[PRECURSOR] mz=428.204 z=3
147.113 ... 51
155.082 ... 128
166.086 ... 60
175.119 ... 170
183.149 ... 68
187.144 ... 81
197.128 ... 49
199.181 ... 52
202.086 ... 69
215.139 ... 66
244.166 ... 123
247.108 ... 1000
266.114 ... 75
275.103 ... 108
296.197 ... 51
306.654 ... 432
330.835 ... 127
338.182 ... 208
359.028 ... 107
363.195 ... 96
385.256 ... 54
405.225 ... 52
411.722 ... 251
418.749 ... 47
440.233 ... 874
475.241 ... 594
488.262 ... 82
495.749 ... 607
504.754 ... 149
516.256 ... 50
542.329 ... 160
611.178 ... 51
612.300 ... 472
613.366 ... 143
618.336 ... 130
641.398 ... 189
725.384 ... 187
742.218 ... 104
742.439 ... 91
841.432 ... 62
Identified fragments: 155.082 [GP internal], 175.119 [y1], 247.108 [a2], 275.103 [b2], 306.654 [y4^2], 338.182 [y2], 363.195 [y5^2], 405.225 [GPLH internal], 411.722 [y6^2], 440.233 [y7^2], 475.241 [y3], 495.749 [y8-H2O^2], 504.754 [y8^2], 612.300 [y4], 725.384 [y5]
Proposed peptide: [-17.0265]-QYEGPLHHYR (confidence 99%)
PTMs: cyclisation to pyroglutamate on the N-terminus | Molecular formula: C59H79N17O16 | Matched intensity: 71% | Protein: Nuclear receptor corepressor 1 (Ncor1, Q60974) | Position in protein: 2025-2034 | Neutral mass: 1281.590 Da | Residues whose order the peaks leave open: Q1-Y2

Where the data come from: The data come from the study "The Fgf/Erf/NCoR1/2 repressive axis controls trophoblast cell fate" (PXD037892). The sample was taken from Mus musculus. Sample details: strain: TSGFP trophoblast stem cell line; material: trophoblast stem cells; genotype: Tbl1x-3xFlag overexpression; treatment: PD0325901; dose: 3 µM; extract: anti-FLAG co-immunoprecipitation of nuclear extract, on-bead digest; method: Orbitrap Fusion Lumos. Digestion protease: trypsin. The fragmentation method was HCD.